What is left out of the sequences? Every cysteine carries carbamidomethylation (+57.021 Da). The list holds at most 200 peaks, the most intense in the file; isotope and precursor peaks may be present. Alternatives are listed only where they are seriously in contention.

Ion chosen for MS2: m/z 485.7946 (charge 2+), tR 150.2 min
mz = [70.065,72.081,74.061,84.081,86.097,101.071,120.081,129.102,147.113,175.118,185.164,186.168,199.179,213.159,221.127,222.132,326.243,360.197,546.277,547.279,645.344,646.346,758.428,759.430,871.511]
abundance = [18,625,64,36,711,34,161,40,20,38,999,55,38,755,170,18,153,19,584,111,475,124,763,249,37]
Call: VLLVWNAR
ID confidence: 0.99
Intensity explained: 90%; Cleavages seen: 6 of 7; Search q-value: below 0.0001; Protein: Transcriptional regulator, Cro/CI family (PP_1549, Q88MM2); Protein positions: 274-281; Organism: Pseudomonas putida; Residues whose order the peaks leave open: N6-A7
Fragment ions: 175.12 = y1 | 360.20 = y3 | 546.28 = y4 | 645.34 = y5 | 758.43 = y6 | 871.51 = y7 | 213.16 = b2 | 326.24 = b3 | 185.16 = a2 | 72.08 = immonium V | 86.10 = immonium L/I | 186.17 = a2 isotope | 547.28 = y4 isotope | 646.35 = y5 isotope | 759.43 = y6 isotope

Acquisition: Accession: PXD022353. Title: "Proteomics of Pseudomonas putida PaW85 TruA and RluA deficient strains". The biological material was derived from Pseudomonas putida KT2440. Sample conditions: strain: PaW85 (KT2440 isogenic); material: whole cells; genotype: rluA deletion; medium: M9 glucose + casamino acids; time: mid-log phase. Protease used: trypsin. Data acquired on LTQ Orbitrap XL.